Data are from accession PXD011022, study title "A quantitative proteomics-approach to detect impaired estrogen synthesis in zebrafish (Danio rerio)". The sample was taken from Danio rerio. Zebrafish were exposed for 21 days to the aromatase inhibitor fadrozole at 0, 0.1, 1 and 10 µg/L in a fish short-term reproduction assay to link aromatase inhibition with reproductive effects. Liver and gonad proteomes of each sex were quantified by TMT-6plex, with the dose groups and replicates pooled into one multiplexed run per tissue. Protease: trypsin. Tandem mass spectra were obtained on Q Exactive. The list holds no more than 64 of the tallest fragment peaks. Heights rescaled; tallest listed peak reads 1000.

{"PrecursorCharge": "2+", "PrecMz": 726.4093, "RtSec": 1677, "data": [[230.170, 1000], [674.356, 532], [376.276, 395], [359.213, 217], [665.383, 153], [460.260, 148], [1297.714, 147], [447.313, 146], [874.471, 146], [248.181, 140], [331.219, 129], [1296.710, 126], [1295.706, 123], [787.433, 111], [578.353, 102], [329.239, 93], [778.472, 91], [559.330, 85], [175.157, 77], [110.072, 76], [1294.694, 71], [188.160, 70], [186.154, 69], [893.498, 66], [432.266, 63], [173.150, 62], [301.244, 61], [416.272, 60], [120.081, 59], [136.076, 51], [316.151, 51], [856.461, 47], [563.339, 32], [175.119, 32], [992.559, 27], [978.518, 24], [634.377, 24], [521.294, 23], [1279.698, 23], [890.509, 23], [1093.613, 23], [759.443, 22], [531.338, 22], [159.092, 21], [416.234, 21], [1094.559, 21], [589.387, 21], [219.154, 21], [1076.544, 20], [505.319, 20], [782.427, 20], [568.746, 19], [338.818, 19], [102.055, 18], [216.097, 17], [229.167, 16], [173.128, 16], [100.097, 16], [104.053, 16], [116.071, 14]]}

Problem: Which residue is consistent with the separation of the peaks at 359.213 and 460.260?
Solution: Difference 101.047, in line with threonine (T) (residue mass 101.048).

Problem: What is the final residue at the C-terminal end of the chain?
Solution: K, that is, lysine.

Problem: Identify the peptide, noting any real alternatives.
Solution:
1. (+229.16)-ETVDISMAK(+229.16) (prob. 99%)

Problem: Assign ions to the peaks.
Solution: {"376.28": "y1", "447.31": "y2", "578.35": "y3", "665.38": "y4", "778.47": "y5", "893.50": "y6", "992.56": "y7", "1093.61": "y8", "359.21": "b1", "460.26": "b2", "559.33": "b3", "674.36": "b4", "787.43": "b5", "874.47": "b6", "1076.54": "b8", "856.46": "b6-H2O", "331.22": "a1", "432.27": "a2", "531.34": "a3", "759.44": "a5", "316.15": "internal TVD", "102.06": "immonium E", "104.05": "immonium M", "230.17": "cleaved tag"}

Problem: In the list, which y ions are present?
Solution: y1, y2, y3, y4, y5, y6, y7 and y8.

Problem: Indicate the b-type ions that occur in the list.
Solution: b1, b2, b3, b4, b5, b6 and b8.

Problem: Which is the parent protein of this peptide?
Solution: Annexin (anxa11b, Q804G3), residues 330 to 338.

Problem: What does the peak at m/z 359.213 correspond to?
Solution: Ion b1 is the peak at m/z 359.213: the first residue (E), charge 1+.